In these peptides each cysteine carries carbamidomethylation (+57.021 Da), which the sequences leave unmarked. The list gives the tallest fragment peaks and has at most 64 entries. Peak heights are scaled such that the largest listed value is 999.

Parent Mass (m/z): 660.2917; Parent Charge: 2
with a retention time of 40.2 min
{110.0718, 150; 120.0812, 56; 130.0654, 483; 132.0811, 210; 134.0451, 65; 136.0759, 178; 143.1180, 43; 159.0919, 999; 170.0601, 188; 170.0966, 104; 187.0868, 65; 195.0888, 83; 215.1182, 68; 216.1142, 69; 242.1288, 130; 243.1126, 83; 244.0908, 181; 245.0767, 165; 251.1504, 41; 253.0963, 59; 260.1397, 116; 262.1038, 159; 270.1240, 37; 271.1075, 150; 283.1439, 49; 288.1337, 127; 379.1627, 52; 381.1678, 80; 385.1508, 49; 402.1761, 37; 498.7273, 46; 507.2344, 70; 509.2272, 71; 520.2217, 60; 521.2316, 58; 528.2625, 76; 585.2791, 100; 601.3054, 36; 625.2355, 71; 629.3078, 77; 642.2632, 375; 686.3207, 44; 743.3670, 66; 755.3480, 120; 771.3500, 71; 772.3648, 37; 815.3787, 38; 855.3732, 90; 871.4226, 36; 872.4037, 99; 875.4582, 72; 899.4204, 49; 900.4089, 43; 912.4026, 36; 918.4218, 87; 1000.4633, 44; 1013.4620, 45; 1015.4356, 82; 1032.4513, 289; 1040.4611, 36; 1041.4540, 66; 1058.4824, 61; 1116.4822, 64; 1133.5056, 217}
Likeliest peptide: WTNYIHGWQD - 0.99
Formula: C62H78N16O17
Calculated mass: 1318.5731 Da
Mass error: -3.2 ppm
Source protein: Ceramide transfer protein (CERT1, Q9Y5P4)
Position in protein: 33-42
Protein's organism: Homo sapiens
Peak labels:
110.0718: imm(H)
134.0451: y1+
136.0759: imm(Y)
159.0919: imm(W)
195.0888: int HG
244.0908: y2-H2O+
245.0767: y2-NH3+
251.1504: int IH
260.1397: a2+
262.1038: y2+
270.1240: b2-H2O+
288.1337: b2+
379.1627: int TNY
381.1678: int HGW
385.1508: b3-NH3+
402.1761: b3+
509.2272: int HGWQ
521.2316: b8-NH3++
625.2355: y5-NH3+
642.2632: y5+
755.3480: y6+
815.3787: b6+
855.3732: b7-NH3+
872.4037: b7+
900.4089: y7-H2O+
918.4218: y7+
1015.4356: y8-NH3+
1032.4513: y8+
1040.4611: b8-H2O+
1041.4540: b8-NH3+
1058.4824: b8+
1116.4822: y9-NH3+
1133.5056: y9+

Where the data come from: The biological source of the sample is Homo sapiens. Fragmented by HCD.